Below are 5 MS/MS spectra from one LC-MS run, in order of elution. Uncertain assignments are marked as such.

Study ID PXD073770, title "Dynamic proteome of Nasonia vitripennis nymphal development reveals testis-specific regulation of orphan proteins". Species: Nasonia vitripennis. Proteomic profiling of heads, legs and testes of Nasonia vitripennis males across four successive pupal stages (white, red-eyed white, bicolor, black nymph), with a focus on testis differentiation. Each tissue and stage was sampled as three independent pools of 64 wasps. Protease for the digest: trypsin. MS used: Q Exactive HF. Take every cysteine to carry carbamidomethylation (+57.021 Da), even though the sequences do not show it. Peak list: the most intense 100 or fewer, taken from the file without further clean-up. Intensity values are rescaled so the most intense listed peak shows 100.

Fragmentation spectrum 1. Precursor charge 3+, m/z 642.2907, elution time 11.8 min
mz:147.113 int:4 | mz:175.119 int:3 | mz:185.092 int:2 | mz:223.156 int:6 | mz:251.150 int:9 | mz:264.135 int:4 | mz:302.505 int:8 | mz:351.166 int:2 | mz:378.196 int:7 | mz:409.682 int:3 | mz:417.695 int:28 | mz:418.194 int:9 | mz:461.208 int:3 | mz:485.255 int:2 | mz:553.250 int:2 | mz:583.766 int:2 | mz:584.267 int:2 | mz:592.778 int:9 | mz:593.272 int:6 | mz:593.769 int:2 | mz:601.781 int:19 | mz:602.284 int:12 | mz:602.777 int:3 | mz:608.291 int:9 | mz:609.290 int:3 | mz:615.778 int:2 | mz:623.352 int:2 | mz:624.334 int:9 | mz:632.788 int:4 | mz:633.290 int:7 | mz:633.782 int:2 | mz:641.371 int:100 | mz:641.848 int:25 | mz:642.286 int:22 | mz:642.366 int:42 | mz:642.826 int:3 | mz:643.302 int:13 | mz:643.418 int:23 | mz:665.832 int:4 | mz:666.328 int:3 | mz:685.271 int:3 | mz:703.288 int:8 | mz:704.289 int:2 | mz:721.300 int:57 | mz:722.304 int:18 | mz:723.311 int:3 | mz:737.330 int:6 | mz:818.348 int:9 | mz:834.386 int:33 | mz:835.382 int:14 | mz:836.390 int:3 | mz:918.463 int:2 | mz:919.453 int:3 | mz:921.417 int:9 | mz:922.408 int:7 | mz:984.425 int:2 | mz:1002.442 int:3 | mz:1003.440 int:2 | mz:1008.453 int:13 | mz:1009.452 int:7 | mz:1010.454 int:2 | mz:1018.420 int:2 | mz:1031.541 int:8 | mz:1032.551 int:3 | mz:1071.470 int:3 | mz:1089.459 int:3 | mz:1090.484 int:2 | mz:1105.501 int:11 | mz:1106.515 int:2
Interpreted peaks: 147.11 y1 +K, 378.20 y4 +GSS, 608.29 y6 +TE, 737.33 y7 +E, 834.39 y8 +P, 417.70 y8^2, 921.42 y9 +S, 461.21 y9^2, 1008.45 y10 +S, 1105.50 y11 +P, 553.25 y11^2, 601.78 y12^2 +P, 721.30 b7, 818.35 b8 +P, 409.68 b8^2, 1002.44 b10 +PS, 1089.46 b11 +S, 592.78 y12-H2O^2, 593.27 y12-NH3^2, 703.29 b7-H2O, 984.43 b10-H2O, 1071.47 b11-H2O, 185.09 int PS, 418.19 y8^2 M+1, 593.77 y12-NH3^2 M+1, 602.28 y12^2 M+1, 609.29 y6 M+1, 704.29 b7-H2O M+1, 722.30 b7 M+1, 723.31 b7 M+2, 1003.44 b10 M+1, 1009.45 y10 M+1, 1010.45 y10 M+2
Possible peptides:
  KSSSESDPPSSPETEGSSK selected as M+2: 99%

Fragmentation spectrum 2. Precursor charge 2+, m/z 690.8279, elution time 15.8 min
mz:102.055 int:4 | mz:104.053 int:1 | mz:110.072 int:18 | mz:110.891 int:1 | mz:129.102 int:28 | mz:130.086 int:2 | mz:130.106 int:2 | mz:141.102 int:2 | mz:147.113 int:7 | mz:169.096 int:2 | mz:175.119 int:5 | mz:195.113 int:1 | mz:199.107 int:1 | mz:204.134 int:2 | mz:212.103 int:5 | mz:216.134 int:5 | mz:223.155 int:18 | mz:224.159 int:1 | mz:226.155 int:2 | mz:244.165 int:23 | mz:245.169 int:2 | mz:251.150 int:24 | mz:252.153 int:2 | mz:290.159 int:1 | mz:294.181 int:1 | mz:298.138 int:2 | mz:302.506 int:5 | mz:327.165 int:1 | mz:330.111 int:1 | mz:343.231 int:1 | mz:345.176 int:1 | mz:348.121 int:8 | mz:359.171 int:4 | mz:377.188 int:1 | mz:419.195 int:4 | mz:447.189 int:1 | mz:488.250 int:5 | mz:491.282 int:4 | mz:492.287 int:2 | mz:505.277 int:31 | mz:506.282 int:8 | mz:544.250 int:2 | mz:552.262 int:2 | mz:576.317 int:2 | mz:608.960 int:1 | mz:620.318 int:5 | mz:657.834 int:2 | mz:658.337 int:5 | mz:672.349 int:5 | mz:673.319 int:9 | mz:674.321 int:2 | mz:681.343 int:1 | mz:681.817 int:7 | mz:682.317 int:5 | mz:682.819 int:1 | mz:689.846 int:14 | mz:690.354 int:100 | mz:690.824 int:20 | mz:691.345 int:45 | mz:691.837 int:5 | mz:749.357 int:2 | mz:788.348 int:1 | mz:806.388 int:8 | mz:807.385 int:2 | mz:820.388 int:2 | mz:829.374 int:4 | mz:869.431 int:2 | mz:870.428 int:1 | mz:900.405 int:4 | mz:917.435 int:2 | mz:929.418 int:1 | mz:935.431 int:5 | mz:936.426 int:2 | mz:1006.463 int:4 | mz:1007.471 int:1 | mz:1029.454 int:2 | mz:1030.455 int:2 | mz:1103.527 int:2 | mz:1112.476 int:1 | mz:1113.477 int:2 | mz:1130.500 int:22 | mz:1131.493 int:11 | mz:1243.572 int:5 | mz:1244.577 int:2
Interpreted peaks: 175.12 y1 +R, 377.19 y2 +W[Oxidation], 829.37 y6, 900.41 y7 +A, 1029.45 y8 +E, 1130.50 y9 +T, 1243.57 y10 +L, 251.15 b2 +HL, 1112.48 y9-H2O, 1113.48 y9-NH3, 223.16 a2, 681.82 parent-H2O^2, 690.82 parent^2, 102.06 immonium E, 110.07 immonium H, 224.16 a2 M+1, 252.15 b2 M+1, 682.32 parent-H2O^2 M+1, 682.82 parent-H2O^2 M+2, 1030.46 y8 M+1, 1244.58 y10 M+1
Possible peptides:
  HLTEASNNHW[Oxidation]R: 75%

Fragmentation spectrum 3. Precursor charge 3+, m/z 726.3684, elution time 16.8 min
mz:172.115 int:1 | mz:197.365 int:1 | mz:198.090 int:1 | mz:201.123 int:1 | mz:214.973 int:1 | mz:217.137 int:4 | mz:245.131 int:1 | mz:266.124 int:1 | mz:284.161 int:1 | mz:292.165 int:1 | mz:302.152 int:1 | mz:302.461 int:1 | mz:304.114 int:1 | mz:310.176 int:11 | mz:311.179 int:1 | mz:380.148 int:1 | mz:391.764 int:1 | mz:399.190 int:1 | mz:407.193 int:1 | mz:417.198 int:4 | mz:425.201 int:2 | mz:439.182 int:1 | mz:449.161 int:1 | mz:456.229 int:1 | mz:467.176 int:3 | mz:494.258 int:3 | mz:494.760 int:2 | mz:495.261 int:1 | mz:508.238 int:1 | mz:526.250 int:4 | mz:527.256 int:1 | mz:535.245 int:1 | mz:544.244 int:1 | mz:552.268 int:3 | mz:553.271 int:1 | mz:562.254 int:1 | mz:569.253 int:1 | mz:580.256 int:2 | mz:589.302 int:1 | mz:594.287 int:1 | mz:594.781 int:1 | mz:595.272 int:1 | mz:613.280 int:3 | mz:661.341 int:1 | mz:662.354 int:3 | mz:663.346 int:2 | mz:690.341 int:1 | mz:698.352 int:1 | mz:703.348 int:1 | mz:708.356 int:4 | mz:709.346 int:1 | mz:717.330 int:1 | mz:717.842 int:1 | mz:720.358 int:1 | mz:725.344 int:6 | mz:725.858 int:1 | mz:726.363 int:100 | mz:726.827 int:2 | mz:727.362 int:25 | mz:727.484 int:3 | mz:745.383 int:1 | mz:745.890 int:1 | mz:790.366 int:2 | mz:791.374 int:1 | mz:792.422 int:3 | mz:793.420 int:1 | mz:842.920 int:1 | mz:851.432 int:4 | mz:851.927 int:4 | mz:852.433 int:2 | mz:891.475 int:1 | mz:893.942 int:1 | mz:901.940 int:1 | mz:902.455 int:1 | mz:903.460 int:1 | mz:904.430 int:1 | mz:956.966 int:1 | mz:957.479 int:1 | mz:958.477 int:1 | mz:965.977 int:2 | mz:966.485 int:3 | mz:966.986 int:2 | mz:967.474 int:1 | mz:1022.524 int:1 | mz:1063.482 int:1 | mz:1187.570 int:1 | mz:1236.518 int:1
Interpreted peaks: 792.42 y8, 891.48 y9 +V, 745.38 y14^2, 851.43 y16^2 +PD, 901.94 y17^2 +T, 965.98 y19^2 +GA, 1022.52 y20^2 +L, 245.13 b2 +ML, 302.15 b3 +G, 494.26 y10-H2O^2, 842.92 y16-NH3^2, 956.97 y19-H2O^2, 456.23 b5-H2O, 217.14 a2, 494.76 y10-H2O^2 M+1, 495.26 y10-H2O^2 M+2, 745.89 y14^2 M+1, 793.42 y8 M+1, 851.93 y16^2 M+1, 852.43 y16^2 M+2, 966.49 y19^2 M+1, 966.99 y19^2 M+2
Possible peptides:
  MLGATPDNKQNNVGTASSNKK selected as M+2: 90%

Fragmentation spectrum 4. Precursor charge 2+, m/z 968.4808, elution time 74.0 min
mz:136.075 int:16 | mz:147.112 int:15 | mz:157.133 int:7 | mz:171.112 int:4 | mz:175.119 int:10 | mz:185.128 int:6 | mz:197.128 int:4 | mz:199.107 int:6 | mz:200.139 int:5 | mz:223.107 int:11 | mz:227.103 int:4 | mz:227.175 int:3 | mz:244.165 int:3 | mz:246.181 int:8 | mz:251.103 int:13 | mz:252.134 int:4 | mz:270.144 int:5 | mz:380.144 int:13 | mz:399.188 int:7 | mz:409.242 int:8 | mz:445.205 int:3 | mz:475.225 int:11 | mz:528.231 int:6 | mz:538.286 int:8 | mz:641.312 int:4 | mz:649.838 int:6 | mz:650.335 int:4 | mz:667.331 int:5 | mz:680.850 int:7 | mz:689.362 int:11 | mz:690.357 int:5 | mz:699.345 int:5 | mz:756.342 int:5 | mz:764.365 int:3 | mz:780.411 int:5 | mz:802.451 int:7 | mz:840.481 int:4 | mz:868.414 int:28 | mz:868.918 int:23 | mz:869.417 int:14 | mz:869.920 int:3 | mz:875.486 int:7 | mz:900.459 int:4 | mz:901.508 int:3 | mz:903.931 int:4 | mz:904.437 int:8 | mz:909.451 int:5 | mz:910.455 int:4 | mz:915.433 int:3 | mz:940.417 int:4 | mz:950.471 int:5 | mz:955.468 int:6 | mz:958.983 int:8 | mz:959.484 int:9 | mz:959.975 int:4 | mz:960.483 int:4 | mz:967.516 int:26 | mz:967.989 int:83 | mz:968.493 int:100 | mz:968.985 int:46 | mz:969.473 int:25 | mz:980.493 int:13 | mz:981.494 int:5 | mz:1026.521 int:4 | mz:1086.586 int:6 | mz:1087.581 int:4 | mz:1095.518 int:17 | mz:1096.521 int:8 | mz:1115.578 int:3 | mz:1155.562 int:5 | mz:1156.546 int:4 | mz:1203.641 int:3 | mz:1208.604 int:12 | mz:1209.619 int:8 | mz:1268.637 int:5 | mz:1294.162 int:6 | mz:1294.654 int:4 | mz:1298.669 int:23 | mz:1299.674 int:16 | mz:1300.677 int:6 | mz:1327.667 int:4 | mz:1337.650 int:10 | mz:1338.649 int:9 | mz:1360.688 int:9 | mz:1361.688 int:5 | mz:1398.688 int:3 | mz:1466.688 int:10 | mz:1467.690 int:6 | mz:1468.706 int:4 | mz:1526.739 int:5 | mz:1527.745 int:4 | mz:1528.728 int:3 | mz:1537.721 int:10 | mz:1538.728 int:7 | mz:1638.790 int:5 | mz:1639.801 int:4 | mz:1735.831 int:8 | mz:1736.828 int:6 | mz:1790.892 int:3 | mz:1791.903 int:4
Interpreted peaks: 147.11 y1 +K, 246.18 y2 +V, 409.24 y3 +Y, 538.29 y4 +E, 667.33 y5 +E, 780.41 y6 +L, 909.45 y7 +E, 980.49 y8 +A, 1095.52 y9 +D, 1208.60 y10 +L, 1337.65 y11 +E, 1466.69 y12 +E, 1537.72 y13 +A, 1638.79 y14 +T, 1735.83 y15 +P, 868.41 y15^2, 903.93 y16^2 +A, 200.14 b2 +KA, 955.47 b9, 1026.52 b10 +A, 1155.56 b11 +E, 1268.64 b12 +L, 699.35 b13^2 +E, 1526.74 b14 +E, 958.98 parent-H2O^2, 967.99 parent^2, 171.11 int PT-CO, 199.11 int PT, 252.13 int APT-H2O, 270.14 int APT, 399.19 int PTAE, 528.23 int PTAEE, 641.31 int PTAEEL, 136.08 immonium Y, 868.92 y15^2 M+1, 869.42 y15^2 M+2, 869.92 y15^2 M+3, 904.44 y16^2 M+1, 910.46 y7 M+1, 959.48 parent-H2O^2 M+1, 968.49 parent^2 M+1, 981.49 y8 M+1, 1096.52 y9 M+1, 1338.65 y11 M+1, 1467.69 y12 M+1, 1468.71 y12 M+2, 1527.75 b14 M+1, 1538.73 y13 M+1, 1639.80 y14 M+1, 1736.83 y15 M+1
Possible peptides:
  KAPTAEELDAELEEYVK selected as M+1: 99%

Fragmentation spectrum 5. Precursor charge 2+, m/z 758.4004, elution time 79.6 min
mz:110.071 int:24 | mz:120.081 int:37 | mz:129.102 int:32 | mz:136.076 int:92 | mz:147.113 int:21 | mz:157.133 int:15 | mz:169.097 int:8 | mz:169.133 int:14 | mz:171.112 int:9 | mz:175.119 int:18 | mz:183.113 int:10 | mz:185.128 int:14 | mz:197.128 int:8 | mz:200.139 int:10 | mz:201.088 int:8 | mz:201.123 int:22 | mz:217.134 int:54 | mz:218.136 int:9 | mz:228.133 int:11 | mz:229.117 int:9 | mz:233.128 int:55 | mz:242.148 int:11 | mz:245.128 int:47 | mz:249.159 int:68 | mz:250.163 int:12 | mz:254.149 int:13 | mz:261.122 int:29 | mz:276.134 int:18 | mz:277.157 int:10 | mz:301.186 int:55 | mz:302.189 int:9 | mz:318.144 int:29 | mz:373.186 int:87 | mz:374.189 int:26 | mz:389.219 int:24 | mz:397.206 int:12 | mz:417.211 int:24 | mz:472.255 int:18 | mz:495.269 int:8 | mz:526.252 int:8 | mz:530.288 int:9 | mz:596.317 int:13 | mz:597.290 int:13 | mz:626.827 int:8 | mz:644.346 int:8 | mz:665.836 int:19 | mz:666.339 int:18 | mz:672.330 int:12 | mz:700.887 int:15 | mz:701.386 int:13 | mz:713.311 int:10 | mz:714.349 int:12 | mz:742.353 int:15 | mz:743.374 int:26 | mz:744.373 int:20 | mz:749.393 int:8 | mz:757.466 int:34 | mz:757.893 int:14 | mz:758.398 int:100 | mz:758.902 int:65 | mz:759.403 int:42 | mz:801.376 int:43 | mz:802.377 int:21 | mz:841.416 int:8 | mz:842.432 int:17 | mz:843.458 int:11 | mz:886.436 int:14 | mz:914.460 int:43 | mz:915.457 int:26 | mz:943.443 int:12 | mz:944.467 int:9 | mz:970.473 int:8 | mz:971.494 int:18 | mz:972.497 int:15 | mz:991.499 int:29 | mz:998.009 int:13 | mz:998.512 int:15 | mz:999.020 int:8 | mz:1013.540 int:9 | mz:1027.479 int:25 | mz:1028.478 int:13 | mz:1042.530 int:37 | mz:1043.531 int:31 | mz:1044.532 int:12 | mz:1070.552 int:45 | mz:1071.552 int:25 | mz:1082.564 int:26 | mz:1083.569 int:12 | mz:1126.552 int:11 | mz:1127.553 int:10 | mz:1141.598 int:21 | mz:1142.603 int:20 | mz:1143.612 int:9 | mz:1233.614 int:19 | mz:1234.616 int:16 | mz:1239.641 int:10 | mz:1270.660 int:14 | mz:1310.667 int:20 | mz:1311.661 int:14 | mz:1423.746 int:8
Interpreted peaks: 147.11 y1 +K, 397.21 y3 +YS, 526.25 y4 +E, 597.29 y5 +A, 801.38 y7 +GF, 914.46 y8 +L, 1070.55 y10 +GV, 1233.61 y11 +Y, 665.84 y12^2 +P, 185.13 b2 +LA, 129.10 y1-H2O, 157.13 a2, 757.89 parent^2, 276.13 int GFA, 318.14 int PYG, 389.22 int LGFA, 417.21 int PYGV, 120.08 immonium F, 136.08 immonium Y, 666.34 y12^2 M+1, 758.40 parent^2 M+1, 758.90 parent^2 M+2, 759.40 parent^2 M+3, 802.38 y7 M+1, 915.46 y8 M+1, 1071.55 y10 M+1, 1234.62 y11 M+1
Possible peptides:
  LAPYGVLGFAEYSK selected as M+1: 99%